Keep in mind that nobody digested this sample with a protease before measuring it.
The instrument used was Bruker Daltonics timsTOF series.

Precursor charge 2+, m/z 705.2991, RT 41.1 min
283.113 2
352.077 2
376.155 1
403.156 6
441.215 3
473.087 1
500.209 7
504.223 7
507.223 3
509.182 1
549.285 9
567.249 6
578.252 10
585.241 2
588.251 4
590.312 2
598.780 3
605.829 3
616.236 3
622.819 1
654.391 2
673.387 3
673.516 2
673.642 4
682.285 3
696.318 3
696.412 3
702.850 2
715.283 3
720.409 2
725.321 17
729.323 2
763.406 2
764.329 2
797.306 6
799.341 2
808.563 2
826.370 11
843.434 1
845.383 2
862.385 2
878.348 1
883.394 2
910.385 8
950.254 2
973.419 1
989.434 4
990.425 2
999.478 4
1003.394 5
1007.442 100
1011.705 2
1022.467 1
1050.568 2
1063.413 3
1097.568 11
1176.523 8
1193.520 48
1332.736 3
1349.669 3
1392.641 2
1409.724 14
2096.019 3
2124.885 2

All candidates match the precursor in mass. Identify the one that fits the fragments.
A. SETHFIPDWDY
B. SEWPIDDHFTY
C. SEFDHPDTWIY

Chosen: B (SEWPIDDHFTY).

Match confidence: 99%
Annotation:
ion	m/z
y8	1007.44
y9	1193.52
internal-PIDDHF	725.32
internal-PIDDH	578.25
y7	910.39
y8 2+	504.22
b4	500.21
y6	797.31
b3	403.16
y4	567.25
y8-H2O	989.43
y9-H2O 2+	588.25
y5	682.29
y8-H2O isotope	990.43